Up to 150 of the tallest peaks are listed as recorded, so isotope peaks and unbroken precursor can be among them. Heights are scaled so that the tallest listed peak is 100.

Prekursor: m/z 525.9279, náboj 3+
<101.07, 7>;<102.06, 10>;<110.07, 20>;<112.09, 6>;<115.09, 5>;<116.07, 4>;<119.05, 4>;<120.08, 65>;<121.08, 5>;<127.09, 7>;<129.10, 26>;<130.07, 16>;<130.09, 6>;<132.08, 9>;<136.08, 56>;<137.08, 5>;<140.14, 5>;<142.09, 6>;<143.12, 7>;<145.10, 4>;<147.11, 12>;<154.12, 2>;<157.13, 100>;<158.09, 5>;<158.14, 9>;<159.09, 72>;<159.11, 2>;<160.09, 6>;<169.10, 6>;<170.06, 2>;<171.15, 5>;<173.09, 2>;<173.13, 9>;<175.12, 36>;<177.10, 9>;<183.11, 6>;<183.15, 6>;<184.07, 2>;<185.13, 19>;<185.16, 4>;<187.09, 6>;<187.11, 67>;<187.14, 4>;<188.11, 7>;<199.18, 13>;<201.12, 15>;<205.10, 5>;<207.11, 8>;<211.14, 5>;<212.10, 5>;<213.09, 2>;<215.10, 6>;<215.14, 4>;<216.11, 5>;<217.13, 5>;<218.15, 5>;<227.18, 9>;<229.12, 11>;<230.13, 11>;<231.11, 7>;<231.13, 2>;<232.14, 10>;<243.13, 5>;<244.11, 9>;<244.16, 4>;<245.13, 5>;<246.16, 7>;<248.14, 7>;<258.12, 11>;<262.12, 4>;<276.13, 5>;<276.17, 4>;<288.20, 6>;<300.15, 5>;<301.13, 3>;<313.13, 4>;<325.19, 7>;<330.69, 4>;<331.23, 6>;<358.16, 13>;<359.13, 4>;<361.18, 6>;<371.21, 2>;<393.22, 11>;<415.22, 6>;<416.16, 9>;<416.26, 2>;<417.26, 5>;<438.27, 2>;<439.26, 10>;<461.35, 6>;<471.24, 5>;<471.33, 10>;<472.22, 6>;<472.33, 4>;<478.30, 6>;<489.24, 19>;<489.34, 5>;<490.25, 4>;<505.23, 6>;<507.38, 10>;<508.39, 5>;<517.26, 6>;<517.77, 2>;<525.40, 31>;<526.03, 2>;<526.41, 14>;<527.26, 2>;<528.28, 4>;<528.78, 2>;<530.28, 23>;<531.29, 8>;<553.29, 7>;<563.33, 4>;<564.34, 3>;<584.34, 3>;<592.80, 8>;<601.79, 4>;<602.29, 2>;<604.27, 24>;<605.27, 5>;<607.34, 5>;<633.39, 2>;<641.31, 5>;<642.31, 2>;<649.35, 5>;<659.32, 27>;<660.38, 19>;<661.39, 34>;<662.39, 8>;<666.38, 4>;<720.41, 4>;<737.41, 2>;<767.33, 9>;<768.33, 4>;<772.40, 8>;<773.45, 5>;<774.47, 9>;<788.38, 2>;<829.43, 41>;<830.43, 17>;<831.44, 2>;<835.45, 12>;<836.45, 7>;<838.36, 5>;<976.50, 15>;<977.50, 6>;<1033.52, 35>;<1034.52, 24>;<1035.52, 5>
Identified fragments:
m/z 175.12: y1
m/z 246.16: y2
m/z 393.22: y3
m/z 530.28: y4
m/z 659.32: y5
m/z 772.40: y6
m/z 829.43: y7
m/z 415.22: y7^2
m/z 976.50: y8
m/z 1033.52: y9
m/z 517.26: y9^2
m/z 185.13: b2
m/z 300.15: b3
m/z 158.09: y1-NH3
m/z 641.31: y5-H2O
m/z 601.79: y10-NH3^2
m/z 157.13: a2
m/z 262.12: int(GFG)
m/z 301.13: int(GWG)
m/z 416.16: int(DGWG)
m/z 472.22: int(IDGW)
m/z 527.26: int(IEHF)
m/z 102.06: imm. E
m/z 110.07: imm. H
m/z 112.09: imm. R-NH3
m/z 120.08: imm. F
m/z 159.09: imm. W
m/z 121.08: imm. F+i
m/z 158.14: a2+i
m/z 160.09: imm. W+i
m/z 517.77: y9^2+i
m/z 531.29: y4+i
m/z 602.29: y10-NH3^2+i
m/z 642.31: y5-H2O+i
m/z 830.43: y7+i
m/z 831.44: y7+2i
m/z 977.50: y8+i
m/z 1034.52: y9+i
m/z 1035.52: y9+2i
Peptide call: AIDGWGFGIEHFAR
Est. probability: 99%
Molecular formula: C74H102N20O19
Theoretical neutral mass: 1574.7630 Da
Error: -0.7 ppm
Intensity explained: 42%
Bond coverage: 11 of 13
Taxon: Homo sapiens
Precursor neutral mass: 1574.762 Da

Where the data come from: The sample was sourced from Homo sapiens. Recorded for this sample: material: peripheral blood mononuclear cells; treatment: untreated control; extract: cytoplasmic proteins; method: LC-MS/MS, Q Exactive. Fragmentation: HCD.